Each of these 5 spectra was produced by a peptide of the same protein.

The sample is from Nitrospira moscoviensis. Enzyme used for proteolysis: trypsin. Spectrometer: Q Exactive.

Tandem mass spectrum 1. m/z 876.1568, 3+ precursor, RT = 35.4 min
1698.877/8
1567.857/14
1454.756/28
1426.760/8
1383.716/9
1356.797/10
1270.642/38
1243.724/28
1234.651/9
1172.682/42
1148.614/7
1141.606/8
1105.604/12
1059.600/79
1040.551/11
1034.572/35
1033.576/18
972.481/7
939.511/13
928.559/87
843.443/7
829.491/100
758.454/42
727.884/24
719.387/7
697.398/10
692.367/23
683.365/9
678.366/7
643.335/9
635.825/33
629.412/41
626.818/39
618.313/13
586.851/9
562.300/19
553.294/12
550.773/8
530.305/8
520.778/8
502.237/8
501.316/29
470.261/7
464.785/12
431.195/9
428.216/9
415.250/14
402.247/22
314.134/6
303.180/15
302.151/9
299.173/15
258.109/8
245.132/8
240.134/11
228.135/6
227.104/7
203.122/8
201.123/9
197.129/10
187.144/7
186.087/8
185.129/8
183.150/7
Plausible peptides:
1. AVQEIRNQTTELALMVAEKVVQR [fairly high]
Identified fragments:
829.491  y7
928.559  y8
1059.600  y9
758.454  y6
1172.682  y10
629.412  y5
626.818  b11-H2O++
1270.642  b11
1034.572  y18-H2O++
635.825  b11++
501.316  y4
1454.756  b13
1243.724  y11
727.884  b13++
692.367  b12++
402.247  y3
562.300  b10-H2O++
299.173  b3
303.180  y2
415.250  y7++
1567.857  b14
939.511  b8
464.785  y8++
1040.551  b9
697.398  b6
1356.797  y12
428.216  b4
431.195  int MVAE
1383.716  b12
586.851  y10++
683.365  b12-H2O++
530.305  y9++
520.778  b9++
245.132  int LM
1141.606  b10
258.109  int QE
1698.877  b15
185.129  int LA
470.261  b8++
228.135  int VQ

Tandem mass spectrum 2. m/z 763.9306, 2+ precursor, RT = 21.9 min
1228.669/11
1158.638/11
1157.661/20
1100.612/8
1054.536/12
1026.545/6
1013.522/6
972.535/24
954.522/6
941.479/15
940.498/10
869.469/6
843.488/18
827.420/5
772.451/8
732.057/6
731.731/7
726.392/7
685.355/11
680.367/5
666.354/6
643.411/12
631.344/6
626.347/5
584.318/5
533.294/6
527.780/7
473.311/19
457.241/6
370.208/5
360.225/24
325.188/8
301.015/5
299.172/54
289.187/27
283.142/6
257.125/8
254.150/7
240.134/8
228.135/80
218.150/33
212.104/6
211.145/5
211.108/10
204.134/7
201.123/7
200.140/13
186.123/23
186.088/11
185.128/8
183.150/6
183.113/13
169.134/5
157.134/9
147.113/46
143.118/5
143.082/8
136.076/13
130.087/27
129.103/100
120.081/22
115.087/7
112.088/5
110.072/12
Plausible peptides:
1. LNAAGKEAEGILAAAK [high]
Identified fragments:
129.103  y1-H2O
228.135  b2
299.172  b3
147.113  y1
218.150  y2
289.187  y3
130.087  y1-NH3
360.225  y4
972.535  y10
186.123  int GK
1157.661  y12
473.311  y5
843.488  y9
941.479  b10
200.140  a2
643.411  y7
1054.536  b11
1228.669  y13
186.088  int NA
211.108  b2-NH3
157.134  int LA-CO
1100.612  y11
143.082  int AA
772.451  y8
257.125  int NAA
185.128  int LA
527.780  b11++
201.123  y2-NH3
115.087  int AA-CO
954.522  y10-H2O
666.354  b7-H2O
584.318  b12++
370.208  b4

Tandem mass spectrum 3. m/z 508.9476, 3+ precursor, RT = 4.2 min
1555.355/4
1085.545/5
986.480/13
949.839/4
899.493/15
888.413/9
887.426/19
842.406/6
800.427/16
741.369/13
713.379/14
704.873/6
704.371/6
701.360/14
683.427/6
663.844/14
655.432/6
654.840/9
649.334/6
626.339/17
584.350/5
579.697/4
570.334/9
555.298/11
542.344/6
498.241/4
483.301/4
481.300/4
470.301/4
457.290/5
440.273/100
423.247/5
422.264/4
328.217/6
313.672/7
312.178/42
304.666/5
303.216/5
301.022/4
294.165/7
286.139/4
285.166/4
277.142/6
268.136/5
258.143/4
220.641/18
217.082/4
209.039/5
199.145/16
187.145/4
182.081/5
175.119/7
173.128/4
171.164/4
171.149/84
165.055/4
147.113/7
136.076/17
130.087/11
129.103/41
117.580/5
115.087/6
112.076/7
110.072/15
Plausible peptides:
1. VVQRSLTDADHRK [high]
Identified fragments:
440.273  y3
171.149  a2
129.103  y1-H2O
220.641  y3++
626.339  y5
199.145  b2
110.072  imm. H
899.493  b8
663.844  y11++
713.379  y12++
741.369  y6
130.087  y1-NH3
555.298  y4
570.334  b5
654.840  y11-H2O++
294.165  int HR
313.672  y5++
147.113  y1
842.406  y7
704.873  y12-NH3++
683.427  b6
704.371  y12-H2O++
542.344  a5
304.666  y5-H2O++
303.216  y2
1085.545  b10
423.247  y3-NH3
422.264  y3-H2O
285.166  int QR
483.301  b4
217.082  int TD

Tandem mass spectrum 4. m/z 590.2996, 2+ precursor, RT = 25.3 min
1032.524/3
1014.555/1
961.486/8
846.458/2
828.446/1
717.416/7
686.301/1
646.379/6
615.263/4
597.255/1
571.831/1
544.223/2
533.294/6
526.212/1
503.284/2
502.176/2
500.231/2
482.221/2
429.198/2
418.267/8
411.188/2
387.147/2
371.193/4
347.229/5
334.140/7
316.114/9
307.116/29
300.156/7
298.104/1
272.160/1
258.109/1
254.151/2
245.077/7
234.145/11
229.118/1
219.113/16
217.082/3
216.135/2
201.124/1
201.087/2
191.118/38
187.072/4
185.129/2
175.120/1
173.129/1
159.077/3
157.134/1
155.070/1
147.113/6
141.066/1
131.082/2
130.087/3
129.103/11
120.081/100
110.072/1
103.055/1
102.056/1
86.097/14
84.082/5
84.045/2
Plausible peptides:
1. FADEALDALSK [high]
Identified fragments:
120.081  imm. F
191.118  a2
219.113  b2
86.097  imm. L/I
129.103  y1-H2O
234.145  y2
316.114  int ADE
418.267  y4
961.486  y9
334.140  b3
300.156  int ALD
245.077  int DE
717.416  y7
147.113  y1
533.294  y5
646.379  y6
347.229  y3
84.082  imm. K-NH3
187.072  int AD
371.193  int ALDA
130.087  y1-NH3
217.082  int DE-CO
159.077  int AD-CO
1032.524  y10
846.458  y8
216.135  y2-H2O
429.198  int DEAL
84.045  imm. E-H2O
201.087  int EA
185.129  int AL
254.151  int ALS-H2O
173.129  int LS-CO
272.160  int ALS
102.056  imm. E
298.104  int ADE-H2O
201.124  int LS
157.134  int AL-CO
828.446  y8-H2O
229.118  int LD

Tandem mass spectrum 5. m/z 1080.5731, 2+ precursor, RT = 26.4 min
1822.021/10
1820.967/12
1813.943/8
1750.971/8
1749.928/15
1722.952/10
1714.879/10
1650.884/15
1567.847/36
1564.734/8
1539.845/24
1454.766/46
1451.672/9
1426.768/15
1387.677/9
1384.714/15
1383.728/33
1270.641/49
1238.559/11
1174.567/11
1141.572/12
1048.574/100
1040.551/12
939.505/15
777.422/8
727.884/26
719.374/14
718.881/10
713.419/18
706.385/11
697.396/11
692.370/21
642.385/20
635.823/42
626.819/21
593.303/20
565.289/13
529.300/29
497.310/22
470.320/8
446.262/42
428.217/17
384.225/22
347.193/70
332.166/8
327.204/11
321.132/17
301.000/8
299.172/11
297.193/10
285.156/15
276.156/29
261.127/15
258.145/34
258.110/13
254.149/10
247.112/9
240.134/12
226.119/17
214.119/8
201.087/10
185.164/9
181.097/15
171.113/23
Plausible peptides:
1. AVQEIRNQTTELALM[+15.9949]VAEK [high]
Identified fragments:
1048.574  parent-CH4SO++
347.193  y3
1270.641  b11
1454.766  b13
635.823  b11++
446.262  y4
1567.847  b14
258.145  y2-H2O
1383.728  b12
529.300  y5-CH4SO
276.156  y2
727.884  b13++
1539.845  a14
171.113  b2
626.819  b11-H2O++
692.370  b12++
593.303  y5
642.385  y6-CH4SO
713.419  y7-CH4SO
428.217  b4
261.127  int LM[+15.9949]
1426.768  a13
939.505  b8
1650.884  b15-CH4SO
719.374  b13-NH3++
258.110  int QE
1040.551  b9
706.385  y6
299.172  b3
697.396  b6
718.881  b13-H2O++
201.087  int AE
1714.879  b15
247.112  int M[+15.9949]V
777.422  y7
332.166  int ALM[+15.9949]
1813.943  b16

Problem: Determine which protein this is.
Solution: ATP synthase subunit b (atpF, A0A0K2GI75).

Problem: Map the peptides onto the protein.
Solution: LNAAGKEAEGILAAAK (71-86), AVQEIRNQTTELALMVAEK (122-140), AVQEIRNQTTELALMVAEKVVQR (122-144), VVQRSLTDADHRK (141-153), FADEALDALSK (154-164).

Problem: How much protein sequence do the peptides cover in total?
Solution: In residues: 59 of 168, or 35%.